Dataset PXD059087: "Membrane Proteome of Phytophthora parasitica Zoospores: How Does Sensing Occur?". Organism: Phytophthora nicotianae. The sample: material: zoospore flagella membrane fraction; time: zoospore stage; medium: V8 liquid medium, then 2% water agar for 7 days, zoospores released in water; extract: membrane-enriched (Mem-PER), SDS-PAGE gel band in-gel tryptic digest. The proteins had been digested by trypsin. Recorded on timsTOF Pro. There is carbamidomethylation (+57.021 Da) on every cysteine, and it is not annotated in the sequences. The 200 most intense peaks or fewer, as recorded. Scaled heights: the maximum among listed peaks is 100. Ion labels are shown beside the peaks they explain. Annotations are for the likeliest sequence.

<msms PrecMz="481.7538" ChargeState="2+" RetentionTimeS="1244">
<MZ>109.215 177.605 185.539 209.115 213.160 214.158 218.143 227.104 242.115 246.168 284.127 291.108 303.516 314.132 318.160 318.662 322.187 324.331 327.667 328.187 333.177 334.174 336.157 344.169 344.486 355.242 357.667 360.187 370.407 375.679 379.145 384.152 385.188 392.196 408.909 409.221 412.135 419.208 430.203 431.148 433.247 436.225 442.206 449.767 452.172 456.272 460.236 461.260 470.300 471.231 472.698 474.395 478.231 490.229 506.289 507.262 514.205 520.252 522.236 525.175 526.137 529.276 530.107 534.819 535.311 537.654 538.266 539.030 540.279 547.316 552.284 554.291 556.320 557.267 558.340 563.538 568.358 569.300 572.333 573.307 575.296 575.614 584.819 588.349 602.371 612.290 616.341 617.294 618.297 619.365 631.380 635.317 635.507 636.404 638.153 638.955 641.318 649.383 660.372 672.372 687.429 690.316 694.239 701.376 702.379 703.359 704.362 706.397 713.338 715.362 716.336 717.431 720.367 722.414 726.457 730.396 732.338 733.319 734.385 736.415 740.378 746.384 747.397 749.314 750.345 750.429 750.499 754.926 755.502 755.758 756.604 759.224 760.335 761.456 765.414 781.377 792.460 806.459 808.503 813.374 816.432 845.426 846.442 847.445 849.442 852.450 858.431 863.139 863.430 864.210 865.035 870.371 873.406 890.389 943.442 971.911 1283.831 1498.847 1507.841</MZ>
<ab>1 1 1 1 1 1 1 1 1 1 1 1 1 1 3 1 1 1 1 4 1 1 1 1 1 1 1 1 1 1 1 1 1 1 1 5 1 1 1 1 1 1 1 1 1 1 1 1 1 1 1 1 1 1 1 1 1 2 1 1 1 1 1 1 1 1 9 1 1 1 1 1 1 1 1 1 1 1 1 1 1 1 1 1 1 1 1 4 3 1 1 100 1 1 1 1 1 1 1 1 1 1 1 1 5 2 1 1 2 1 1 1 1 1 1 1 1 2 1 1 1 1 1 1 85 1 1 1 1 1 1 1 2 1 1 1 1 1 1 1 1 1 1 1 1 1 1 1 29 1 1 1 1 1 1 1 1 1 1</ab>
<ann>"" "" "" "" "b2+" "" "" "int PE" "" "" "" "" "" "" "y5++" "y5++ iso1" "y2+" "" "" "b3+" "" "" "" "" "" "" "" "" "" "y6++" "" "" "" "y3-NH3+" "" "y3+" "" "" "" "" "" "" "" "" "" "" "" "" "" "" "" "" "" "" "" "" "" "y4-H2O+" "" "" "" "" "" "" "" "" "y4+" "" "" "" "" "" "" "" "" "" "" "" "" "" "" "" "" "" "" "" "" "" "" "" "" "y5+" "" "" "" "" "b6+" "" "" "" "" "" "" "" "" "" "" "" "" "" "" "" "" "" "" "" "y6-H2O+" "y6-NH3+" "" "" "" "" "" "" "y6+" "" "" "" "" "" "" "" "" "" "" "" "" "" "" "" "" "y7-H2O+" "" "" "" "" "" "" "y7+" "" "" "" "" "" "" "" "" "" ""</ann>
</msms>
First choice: VLDPESFR
ID confidence: 99%
PTMs: none
Formula: C43H67N11O14
Monoisotopic mass: 961.4869 Da
Precursor error: +6.4 ppm
Matched intensity: 76%
Bond coverage: 6 of 7
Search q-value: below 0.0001
Observed mass: 961.493 Da
Residues whose order the peaks leave open: F7-R8